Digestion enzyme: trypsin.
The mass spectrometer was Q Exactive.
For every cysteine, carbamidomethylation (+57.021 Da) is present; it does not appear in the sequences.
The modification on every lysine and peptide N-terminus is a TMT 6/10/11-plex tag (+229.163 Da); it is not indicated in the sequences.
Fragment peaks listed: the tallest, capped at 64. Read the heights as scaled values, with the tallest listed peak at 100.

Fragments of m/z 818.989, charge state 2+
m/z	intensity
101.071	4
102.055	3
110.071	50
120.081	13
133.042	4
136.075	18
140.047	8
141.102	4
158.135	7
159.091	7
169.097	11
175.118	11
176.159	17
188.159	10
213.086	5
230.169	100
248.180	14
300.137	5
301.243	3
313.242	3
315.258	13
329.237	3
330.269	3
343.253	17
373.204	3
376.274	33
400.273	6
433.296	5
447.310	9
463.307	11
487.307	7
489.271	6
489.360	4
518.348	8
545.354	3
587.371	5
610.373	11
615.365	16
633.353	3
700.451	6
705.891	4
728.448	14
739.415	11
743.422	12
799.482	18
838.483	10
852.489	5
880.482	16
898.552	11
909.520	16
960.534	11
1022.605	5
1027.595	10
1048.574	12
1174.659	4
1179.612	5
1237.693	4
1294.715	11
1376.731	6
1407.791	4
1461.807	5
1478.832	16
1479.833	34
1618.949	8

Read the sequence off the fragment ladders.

Neutral precursor mass: 1635.963 Da, from m/z 818.989 at charge 2+.

The y ions, taken from the C-terminus, build up from water plus a proton (19.018):
y1 376.274: +357.256 = K(+229.16)
y2 463.307: +87.033 = S
y3 610.373: +147.066 = F
y4 739.415: +129.042 = E
y5 838.483: +99.068 = V
y6 909.520: +71.037 = A
y7 1022.605: +113.085 = L/I
y9 1237.693: +215.088 = a gap consistent with N + T, or Q + S
y10 1294.715: +57.022 = G
From the final y ion to the whole peptide (MH+): 342.26 = L/I with the terminal +229.16

From the N-terminus, the b series, with one proton (1.007) as its origin:
b1 343.253: +342.246 = L/I with the terminal +229.16
b2 400.273: +57.020 = G
b3 487.307: +87.034 = S
b4 615.365: +128.058 = Q
b5 728.448: +113.083 = L/I
b6 799.482: +71.034 = A
b7 898.552: +99.070 = V
b8 1027.595: +129.043 = E
b9 1174.659: +147.064 = F
Mass difference, last b ion to MH+ minus H2O: 444.30 = a gap consistent with K(+229.16) + S

The peptide matched here is IGSQIAVEFSK; its mass is calculated as 1635.960 Da. Telling L from I takes more than these masses.

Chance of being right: 99%
Peak labels:
m/z 101.071: immonium Q
m/z 102.055: immonium E
m/z 120.081: immonium F
m/z 230.169: tag ion
m/z 315.258: a1
m/z 343.253: b1
m/z 376.274: y1
m/z 400.273: b2
m/z 463.307: y2
m/z 487.307: b3
m/z 587.371: a4
m/z 610.373: y3
m/z 615.365: b4
m/z 700.451: a5
m/z 728.448: b5
m/z 739.415: y4
m/z 799.482: b6
m/z 838.483: y5
m/z 898.552: b7
m/z 909.520: y6
m/z 1022.605: y7
m/z 1027.595: b8
m/z 1174.659: b9
m/z 1237.693: y9
m/z 1294.715: y10